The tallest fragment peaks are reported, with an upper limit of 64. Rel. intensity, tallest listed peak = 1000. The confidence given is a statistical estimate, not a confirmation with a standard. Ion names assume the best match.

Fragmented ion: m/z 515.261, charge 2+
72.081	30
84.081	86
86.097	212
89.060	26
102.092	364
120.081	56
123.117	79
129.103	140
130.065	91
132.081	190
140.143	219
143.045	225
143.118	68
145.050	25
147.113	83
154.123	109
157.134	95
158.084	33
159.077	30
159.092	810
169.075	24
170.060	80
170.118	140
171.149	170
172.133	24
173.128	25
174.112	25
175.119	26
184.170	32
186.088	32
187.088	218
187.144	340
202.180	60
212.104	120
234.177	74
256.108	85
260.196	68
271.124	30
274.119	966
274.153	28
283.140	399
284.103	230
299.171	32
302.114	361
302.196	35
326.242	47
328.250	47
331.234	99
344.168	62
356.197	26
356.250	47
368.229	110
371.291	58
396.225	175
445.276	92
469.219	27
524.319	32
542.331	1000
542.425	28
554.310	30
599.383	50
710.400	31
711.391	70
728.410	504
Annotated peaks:
ion	m/z
y1	147.11
y2	260.20
y3	331.23
y4	445.28
y5	542.33
y6	728.41
b2	302.11
y1-H2O	129.10
y6-NH3²⁺	356.20
b2-H2O	284.10
a2	274.12
int NA	186.09
int PN	212.10
int PNA	283.14
int NAL	299.17
int PNAL	396.23
int WPNA	469.22
Imm-K-NH3	84.08
Imm-L/I	86.10
Imm-W	159.09
Match: DWWPNALK, 0.99
Modifications: none
Molecular formula: C50H68N12O12
Monoisotopic mass: 1028.5080 Da
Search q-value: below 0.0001
From protein: Catalase-peroxidase (katG, A0A2J8CR15)
Residues: 25-32
Protein's organism: Verticillium dahliae
Precursor neutral mass: 1028.507 Da
Residues whose order the peaks leave open: D1-W2

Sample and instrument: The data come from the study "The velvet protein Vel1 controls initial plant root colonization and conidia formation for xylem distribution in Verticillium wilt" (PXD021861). Sample organism: Verticillium dahliae JR2. Experimental condition: strain: JR2; material: mycelium; medium: potato dextrose medium; time: 72 h growth; extract: GFP-Trap affinity pull-down. The peptides come from proteins digested with trypsin. Acquired on Q Exactive HF. Note that fragments of known charge are reported as if singly charged.